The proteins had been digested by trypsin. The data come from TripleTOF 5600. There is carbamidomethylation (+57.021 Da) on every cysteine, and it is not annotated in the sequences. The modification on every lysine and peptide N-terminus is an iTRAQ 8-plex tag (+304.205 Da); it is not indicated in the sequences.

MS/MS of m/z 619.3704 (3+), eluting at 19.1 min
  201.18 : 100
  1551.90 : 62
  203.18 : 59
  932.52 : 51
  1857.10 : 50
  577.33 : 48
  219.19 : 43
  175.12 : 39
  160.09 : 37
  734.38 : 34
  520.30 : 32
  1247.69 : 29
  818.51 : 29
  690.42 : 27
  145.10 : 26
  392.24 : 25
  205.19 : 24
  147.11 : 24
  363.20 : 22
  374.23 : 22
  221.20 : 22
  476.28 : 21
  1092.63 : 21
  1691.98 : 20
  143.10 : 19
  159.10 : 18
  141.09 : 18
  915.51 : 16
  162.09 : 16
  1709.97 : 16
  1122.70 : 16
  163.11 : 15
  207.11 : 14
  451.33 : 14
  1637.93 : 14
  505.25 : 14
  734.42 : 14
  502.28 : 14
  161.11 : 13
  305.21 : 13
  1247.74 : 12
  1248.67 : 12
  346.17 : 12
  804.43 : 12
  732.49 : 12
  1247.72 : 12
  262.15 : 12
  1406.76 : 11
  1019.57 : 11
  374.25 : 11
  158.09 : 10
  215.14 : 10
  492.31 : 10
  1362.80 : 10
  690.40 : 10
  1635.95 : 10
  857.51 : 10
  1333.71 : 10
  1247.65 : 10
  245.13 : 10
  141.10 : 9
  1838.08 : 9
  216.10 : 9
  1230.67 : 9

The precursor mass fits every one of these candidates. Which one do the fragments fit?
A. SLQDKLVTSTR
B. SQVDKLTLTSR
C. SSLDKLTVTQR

Option B. How many b and y ions match? 3 for A, 10 for B and 2 for C.

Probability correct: 0.99
Assigned peaks:
175.12 y1
262.15 y2
363.20 y3
476.28 y4
577.33 y5
690.42 y6
1122.70 y7
392.24 b1
520.30 b2
734.38 b4
158.09 y1-NH3
245.13 y2-NH3
346.17 y3-NH3
1362.80 b7-H2O
492.31 a2